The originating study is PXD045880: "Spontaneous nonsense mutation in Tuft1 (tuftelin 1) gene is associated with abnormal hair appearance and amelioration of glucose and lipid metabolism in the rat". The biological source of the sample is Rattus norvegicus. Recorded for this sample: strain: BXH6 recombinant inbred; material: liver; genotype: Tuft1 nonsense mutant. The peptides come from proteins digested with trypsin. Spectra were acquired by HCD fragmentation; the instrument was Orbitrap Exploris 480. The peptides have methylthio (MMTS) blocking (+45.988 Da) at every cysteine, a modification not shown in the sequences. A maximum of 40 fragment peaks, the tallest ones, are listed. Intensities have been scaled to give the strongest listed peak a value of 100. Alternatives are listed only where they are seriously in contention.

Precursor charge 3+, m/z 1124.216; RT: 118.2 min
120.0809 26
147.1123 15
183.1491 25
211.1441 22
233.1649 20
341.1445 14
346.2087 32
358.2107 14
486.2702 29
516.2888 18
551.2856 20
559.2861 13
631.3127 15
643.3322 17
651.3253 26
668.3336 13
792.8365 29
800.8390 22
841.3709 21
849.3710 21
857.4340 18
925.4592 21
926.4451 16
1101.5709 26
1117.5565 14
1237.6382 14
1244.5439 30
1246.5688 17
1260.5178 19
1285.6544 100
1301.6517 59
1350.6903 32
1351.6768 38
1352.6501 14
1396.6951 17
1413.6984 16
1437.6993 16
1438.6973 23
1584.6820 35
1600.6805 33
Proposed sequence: FILDGWHEM[Oxidation]DPENPLFQPSPSMNNLVAQK
How sure: 80%
Alternatives: FILDGWHEMDPENPLFQPSPSM[Oxidation]NNLVAQK (confidence 5%)
Same sequence; the site is what is uncertain.
Precursor neutral mass: 3369.626 Da
Assigned peaks, assuming the first: 120.0809: immonium F; 147.1123: y1; 233.1649: a2; 341.1445: int. PEN; 346.2087: y3; 358.2107: int. PLF; 486.2702: int. PLFQ; 551.2856: y10(2+); 643.3322: y12(2+); 800.8390: b13(2+); 849.3710: b14(2+); 1101.5709: y10; 1260.5178: b10; 1285.6544: y12; 1396.6951: y13-17; 1413.6984: y13; 1600.6805: b13